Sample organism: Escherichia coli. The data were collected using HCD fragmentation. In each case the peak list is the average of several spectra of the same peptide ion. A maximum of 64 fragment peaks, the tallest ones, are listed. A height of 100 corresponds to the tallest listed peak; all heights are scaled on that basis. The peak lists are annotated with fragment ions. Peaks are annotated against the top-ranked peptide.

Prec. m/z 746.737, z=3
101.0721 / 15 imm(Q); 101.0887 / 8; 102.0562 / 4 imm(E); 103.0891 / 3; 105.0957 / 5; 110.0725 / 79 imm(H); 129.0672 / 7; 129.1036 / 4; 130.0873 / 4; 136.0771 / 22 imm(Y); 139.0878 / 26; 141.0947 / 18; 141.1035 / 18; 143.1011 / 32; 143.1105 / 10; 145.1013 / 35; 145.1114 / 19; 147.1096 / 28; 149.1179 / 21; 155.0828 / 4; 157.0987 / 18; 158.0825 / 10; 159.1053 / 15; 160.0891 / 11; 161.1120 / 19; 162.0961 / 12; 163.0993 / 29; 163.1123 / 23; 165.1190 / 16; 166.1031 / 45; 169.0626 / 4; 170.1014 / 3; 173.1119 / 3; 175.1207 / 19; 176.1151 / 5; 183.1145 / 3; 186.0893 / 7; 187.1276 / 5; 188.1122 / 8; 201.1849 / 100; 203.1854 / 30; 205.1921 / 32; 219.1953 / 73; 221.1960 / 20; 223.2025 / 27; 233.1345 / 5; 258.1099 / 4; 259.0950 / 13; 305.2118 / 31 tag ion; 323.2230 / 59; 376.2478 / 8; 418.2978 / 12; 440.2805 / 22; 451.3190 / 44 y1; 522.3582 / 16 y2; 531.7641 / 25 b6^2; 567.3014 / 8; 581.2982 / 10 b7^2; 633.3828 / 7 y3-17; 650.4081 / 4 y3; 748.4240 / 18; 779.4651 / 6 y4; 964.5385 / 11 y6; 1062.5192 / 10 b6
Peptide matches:
  (itraq8)-NHLDDYVIGQEQAK(itraq8) [99%]
Modified residues: an iTRAQ 8-plex tag on the N-terminus and an iTRAQ 8-plex tag on K14
Intensity explained: 23%
Protein: ATP-dependent Clp protease ATP-binding subunit ClpX (clpX, P0A6H1)
Protein positions: 72-85
Organism: Escherichia coli